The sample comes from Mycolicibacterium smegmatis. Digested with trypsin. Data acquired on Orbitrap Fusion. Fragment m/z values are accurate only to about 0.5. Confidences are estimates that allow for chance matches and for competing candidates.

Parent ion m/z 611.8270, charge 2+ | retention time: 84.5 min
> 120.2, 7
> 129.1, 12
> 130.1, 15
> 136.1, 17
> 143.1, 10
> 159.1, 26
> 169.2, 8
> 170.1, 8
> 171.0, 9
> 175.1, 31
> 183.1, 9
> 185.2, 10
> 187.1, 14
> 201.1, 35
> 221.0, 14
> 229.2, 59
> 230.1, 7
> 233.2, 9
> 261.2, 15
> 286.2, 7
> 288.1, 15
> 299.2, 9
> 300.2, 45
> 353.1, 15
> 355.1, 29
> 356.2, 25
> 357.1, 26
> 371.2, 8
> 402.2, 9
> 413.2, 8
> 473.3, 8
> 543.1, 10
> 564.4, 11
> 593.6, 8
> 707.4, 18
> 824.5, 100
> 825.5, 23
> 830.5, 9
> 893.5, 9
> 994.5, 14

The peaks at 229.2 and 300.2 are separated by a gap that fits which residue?
The gap amounts to 71.0; the matching residue is alanine (A) at residue mass 71.0.

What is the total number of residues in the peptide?
Its length is 10 residues.

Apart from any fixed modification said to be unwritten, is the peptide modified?
No, there is none to report.

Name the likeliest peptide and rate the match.
LDAVPYLFER
Certainty: near certain, 99%

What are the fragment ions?
ion	m/z
imm F	120.2
imm Y	136.1
y1	175.1
a2	201.1
b2	229.2
y2-H2O	286.2
b3	300.2
a4	371.2
y6++	413.2
y4	564.4
y6	824.5
y6 13C	825.5
y8	994.5

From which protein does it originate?
Trehalose synthase/amylase TreS (treS, A0R6E0), residues 229 to 238.